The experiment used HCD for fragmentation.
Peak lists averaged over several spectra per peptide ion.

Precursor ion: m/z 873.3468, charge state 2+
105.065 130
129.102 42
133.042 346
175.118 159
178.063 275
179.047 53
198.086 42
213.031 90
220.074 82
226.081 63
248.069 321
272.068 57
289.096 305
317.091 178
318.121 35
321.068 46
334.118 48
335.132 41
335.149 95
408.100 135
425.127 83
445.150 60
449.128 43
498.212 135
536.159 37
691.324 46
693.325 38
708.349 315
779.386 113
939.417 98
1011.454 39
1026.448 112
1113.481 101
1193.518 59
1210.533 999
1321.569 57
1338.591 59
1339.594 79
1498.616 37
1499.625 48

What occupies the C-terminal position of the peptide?
Arginine, written R.

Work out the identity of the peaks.
175.118: y1, 335.149: y2, 498.212: y3, 708.349: y5, 779.386: y6, 939.417: y7, 1026.448: y8, 1113.481: y9, 1210.533: y10, 1338.591: y11, 1498.616: y12, 248.069: b2, 408.100: b3, 536.159: b4, 318.121: y2-NH3, 691.324: y5-NH3, 1321.569: y11-NH3, 220.074: a2, 289.096: int C(+57.02)Q, 321.068: int C(+57.02)C(+57.02), 449.128: int C(+57.02)C(+57.02)Q, 133.042: immonium C(cam), 1339.594: y11 iso1, 1499.625: y12 iso1

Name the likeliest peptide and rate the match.
SC(+57.02)C(+57.02)QPSSC(+57.02)APIYC(+57.02)R (99%)

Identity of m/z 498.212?
Identity of m/z 498.212: y3 - the last 3 residues (YCR), charge 1+.

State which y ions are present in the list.
y1, y2, y3, y5, y6, y7, y8, y9, y10, y11 and y12.